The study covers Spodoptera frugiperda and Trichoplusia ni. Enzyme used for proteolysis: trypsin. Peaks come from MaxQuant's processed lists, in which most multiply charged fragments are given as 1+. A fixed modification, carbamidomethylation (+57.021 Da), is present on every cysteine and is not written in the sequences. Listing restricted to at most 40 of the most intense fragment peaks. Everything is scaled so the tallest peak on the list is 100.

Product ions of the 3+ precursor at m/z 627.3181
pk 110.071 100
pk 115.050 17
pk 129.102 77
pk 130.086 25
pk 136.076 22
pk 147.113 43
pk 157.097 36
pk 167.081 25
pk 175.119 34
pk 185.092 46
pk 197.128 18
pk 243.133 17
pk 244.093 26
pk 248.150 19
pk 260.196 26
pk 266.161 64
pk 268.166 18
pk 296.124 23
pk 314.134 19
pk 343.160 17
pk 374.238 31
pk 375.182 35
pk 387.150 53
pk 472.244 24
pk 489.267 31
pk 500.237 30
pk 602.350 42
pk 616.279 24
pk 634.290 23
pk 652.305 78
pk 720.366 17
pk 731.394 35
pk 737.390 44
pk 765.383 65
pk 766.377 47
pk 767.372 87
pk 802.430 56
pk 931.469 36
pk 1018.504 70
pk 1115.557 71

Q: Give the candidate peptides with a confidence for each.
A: HKPSSDLPSEAELDNIK
Chance of being right: 0.99

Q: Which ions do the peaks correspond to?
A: 147.113 y1, 260.196 y2, 374.238 y3, 489.267 y4, 602.350 y5, 731.394 y6, 802.430 y7, 931.469 y8, 1018.504 y9, 1115.557 y10, 266.161 b2, 652.305 b6, 765.383 b7, 129.102 y1-H2O, 130.086 y1-NH3, 472.244 y4-NH3, 248.150 b2-H2O, 634.290 b6-H2O, 737.390 a7, 157.097 PS-CO internal, 167.081 PS-H2O internal, 185.092 PS internal, 243.133 EL internal, 296.124 PSE-H2O internal, 314.134 PSE internal, 343.160 LDN internal, 387.150 PSSD internal, 500.237 PSSDL internal, 110.071 H immonium